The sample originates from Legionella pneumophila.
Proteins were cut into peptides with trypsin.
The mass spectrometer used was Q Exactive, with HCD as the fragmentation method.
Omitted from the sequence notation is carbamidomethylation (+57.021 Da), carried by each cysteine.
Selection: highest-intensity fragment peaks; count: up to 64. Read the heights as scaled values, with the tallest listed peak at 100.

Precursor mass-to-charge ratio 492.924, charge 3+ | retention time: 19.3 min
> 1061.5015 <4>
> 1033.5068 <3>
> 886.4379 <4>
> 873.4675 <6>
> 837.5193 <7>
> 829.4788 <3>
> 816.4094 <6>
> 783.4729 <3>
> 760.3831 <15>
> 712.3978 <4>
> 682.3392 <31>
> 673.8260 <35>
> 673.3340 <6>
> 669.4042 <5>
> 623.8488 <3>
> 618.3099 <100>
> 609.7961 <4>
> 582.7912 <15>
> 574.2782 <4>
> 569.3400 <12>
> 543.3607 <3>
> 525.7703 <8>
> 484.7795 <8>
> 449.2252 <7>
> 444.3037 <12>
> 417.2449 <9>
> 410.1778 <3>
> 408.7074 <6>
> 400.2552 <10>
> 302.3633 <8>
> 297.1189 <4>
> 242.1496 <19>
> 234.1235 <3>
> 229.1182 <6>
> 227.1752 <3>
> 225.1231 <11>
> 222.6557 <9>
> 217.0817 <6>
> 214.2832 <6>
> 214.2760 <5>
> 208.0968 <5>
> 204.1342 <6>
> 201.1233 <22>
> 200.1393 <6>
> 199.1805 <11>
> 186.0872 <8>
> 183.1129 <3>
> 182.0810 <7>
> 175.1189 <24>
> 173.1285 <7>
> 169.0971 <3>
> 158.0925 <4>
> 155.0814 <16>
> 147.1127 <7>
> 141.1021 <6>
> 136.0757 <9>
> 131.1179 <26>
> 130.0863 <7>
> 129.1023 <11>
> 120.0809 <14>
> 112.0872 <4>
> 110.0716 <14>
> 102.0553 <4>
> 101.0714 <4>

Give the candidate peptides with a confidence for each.
IQANFNETDLRR
How sure: very high, 99%

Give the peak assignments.
| m/z | ion |
|---|---|
| 101.07 | imm. Q |
| 102.06 | imm. E |
| 112.09 | imm. R-17 |
| 120.08 | imm. F |
| 158.09 | y1-17 |
| 175.12 | y1 |
| 186.09 | int(AN) |
| 201.12 | int(DL-28) |
| 217.08 | int(TD) |
| 222.66 | y3^2 |
| 225.12 | b2-17 |
| 229.12 | int(DL) |
| 242.15 | b2 |
| 444.30 | y3 |
| 525.77 | y8^2 |
| 574.28 | y9-17^2 |
| 582.79 | y9^2 |
| 609.80 | y10-17^2 |
| 618.31 | y10^2 |
| 673.33 | y11-18^2 |
| 673.83 | y11-17^2 |
| 682.34 | y11^2 |
| 886.44 | y7-17 |
| 1033.51 | y8-17 |

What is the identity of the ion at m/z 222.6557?
At m/z 222.6557: y3^2, corresponding to the last 3 residues (LRR), charge 2+.

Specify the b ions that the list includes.
b2.